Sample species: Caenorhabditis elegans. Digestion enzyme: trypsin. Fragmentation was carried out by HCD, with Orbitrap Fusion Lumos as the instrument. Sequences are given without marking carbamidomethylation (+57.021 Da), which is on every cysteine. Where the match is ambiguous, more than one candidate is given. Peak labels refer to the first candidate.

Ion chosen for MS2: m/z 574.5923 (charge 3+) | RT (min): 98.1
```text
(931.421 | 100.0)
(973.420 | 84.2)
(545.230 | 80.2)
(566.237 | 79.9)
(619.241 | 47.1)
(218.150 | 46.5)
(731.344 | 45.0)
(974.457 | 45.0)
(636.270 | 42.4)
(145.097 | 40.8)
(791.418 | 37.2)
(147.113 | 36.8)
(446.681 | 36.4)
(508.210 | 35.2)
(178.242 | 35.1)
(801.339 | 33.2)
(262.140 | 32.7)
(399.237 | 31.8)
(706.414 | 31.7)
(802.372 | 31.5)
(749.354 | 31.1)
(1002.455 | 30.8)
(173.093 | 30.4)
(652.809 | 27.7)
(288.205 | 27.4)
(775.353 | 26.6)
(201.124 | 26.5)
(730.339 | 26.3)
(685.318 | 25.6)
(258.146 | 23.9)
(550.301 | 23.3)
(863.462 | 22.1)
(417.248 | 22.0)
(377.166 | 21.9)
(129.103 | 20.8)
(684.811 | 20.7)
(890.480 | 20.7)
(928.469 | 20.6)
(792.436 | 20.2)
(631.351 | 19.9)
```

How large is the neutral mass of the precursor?
First m/z − 1.00728, then × 3: 1720.755 Da.

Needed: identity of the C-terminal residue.
Lysine, i.e. K.

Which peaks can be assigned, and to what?
129.103  y_1-H2O
145.097  a_2
147.113  y_1
173.093  b_2
262.140  y_2
377.166  y_3
508.210  y_4
619.241  y_5-NH3
636.270  y_5
730.339  b_6
731.344  y_6-H2O
749.354  y_6
775.353  y_12^2
973.420  b_8

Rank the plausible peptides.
{"TAFHLCQDIQMDDK": "confident, 99%"}

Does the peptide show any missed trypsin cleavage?
No missed sites.

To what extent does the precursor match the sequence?
The theoretical value, m/z 574.5922, yields a relative error of +0.1 ppm.

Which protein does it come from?
Putative serine protease K12H4.7 (K12H4.7, P34528), residues 264 to 277.

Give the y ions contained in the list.
y1, y2, y3, y4, y5, y6 and y12.